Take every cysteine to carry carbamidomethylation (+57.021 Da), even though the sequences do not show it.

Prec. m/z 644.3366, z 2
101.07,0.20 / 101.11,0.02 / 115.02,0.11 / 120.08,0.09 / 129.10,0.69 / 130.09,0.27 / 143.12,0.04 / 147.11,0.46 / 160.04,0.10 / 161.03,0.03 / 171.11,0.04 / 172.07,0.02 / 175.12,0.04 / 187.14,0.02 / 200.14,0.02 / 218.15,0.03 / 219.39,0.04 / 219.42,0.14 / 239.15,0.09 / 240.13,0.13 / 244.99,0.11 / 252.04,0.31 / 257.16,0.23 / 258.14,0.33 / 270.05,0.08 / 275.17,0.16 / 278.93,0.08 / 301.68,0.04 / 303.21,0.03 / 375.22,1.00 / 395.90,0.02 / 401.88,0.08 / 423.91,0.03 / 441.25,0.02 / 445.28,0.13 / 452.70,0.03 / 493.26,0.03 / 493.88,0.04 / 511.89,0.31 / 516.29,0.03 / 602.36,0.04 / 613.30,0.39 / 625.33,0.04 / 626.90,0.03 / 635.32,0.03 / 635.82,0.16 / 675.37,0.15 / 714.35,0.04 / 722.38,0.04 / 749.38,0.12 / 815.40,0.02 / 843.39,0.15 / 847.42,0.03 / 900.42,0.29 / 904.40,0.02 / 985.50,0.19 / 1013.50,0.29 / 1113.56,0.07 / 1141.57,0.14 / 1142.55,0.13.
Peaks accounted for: [(147.11, "y1+"), (275.17, "y2+"), (445.28, "y4+"), (675.37, "y6+"), (847.42, "y8+"), (172.07, "b2+"), (441.25, "b4+"), (613.30, "b6+"), (714.35, "b7+"), (843.39, "b8+"), (900.42, "b9+"), (1013.50, "b10+"), (129.10, "y1-H2O+"), (130.09, "y1-NH3+"), (258.14, "y2-NH3+"), (985.50, "y9-H2O+"), (493.26, "y9-H2O++"), (257.16, "a3+"), (815.40, "a8+"), (635.82, "precursor-NH3++"), (143.12, "internal-GL-CO"), (171.11, "internal-GL"), (101.07, "imm. Q"), (101.11, "imm. K")]
Possible sequences: {"GNLRGN(+0.98)TEGLQK": "99%"}
Modified residues: deamidation on N6; Molecular formula: C52H90N18O20; Theoretical neutral mass: 1286.6579 Da; Precursor mass error: +0.6 ppm; Share of listed intensity explained: 54%; Backbone bonds with an ion: 8 of 11; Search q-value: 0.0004; Precursor neutral mass: 1286.659 Da; Order taken from the database: G1-N2, L3-R4, G5-N6

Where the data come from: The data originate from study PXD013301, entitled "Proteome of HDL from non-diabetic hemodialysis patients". The sample is from Homo sapiens. Recorded for this sample: material: HDL from plasma; clinical group: hemodialysis, non-diabetic. Protein cleavage by trypsin. Instrument: Q Exactive.